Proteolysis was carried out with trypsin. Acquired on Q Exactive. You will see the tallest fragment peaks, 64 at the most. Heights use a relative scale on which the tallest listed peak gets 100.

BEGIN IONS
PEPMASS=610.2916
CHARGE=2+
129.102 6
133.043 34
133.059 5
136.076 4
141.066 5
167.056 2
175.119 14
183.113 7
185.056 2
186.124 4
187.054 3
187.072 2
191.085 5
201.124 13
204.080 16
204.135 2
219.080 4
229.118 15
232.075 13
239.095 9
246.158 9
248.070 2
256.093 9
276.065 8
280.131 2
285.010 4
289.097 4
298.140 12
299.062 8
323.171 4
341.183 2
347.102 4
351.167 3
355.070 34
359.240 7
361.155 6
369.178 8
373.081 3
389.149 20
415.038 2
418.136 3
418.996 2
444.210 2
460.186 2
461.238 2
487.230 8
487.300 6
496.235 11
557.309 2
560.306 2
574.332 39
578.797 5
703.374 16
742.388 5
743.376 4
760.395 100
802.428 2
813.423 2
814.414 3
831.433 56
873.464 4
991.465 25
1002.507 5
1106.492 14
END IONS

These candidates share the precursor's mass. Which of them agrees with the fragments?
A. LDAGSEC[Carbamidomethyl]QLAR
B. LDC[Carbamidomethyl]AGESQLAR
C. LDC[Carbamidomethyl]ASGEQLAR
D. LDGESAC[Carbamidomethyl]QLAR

Option B, LDC[Carbamidomethyl]AGESQLAR. Matched ions (b and y): 9 for A, 14 for B, 12 for C and 8 for D.

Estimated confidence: confident, 99%
Annotation: 133.04 imm(C(cam)), 175.12 y1+, 187.07 int(GE), 201.12 a2+, 204.08 int(C[Carbamidomethyl]A-CO), 229.12 b2+, 232.08 int(C[Carbamidomethyl]A), 246.16 y2+, 248.07 int(DC[Carbamidomethyl]-CO), 276.07 int(DC[Carbamidomethyl]), 289.10 int(C[Carbamidomethyl]AG), 347.10 int(DC[Carbamidomethyl]A), 359.24 y3+, 361.16 a3+, 389.15 b3+, 418.14 int(C[Carbamidomethyl]AGE), 460.19 b4+, 487.23 y9-H2O++, 487.30 y4+, 496.24 y9++, 557.31 y5-NH3+, 574.33 y5+, 703.37 y6+, 742.39 y7-H2O+, 743.38 y7-NH3+, 760.40 y7+, 813.42 y8-H2O+, 831.43 y8+, 991.47 y9+, 1106.49 y10+